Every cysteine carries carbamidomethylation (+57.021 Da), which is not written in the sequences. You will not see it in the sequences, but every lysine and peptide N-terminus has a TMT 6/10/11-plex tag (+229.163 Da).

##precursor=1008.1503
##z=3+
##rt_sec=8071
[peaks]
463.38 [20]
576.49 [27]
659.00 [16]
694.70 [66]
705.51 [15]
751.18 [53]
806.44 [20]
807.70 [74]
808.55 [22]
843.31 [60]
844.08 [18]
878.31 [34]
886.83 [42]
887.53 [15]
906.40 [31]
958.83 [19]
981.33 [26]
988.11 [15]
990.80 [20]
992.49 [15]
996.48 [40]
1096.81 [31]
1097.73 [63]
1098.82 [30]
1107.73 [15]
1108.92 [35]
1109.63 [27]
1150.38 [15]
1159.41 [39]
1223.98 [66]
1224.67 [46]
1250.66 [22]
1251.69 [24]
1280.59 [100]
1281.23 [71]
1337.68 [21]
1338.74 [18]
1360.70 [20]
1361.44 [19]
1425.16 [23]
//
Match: no reliable match
Observed mass: 3021.429 Da

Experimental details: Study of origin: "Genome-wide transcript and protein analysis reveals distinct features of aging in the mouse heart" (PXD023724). The sample was prepared from Mus musculus. Conditions of this sample: strain: Diversity Outbred; material: heart; mixed in run: 10 mice of ages 6, 12 and 18 months, both sexes. Digest: trypsin. MS2 spectra: CID, acquired on Orbitrap Fusion. Expect fragment mass errors of up to 0.5 m/z.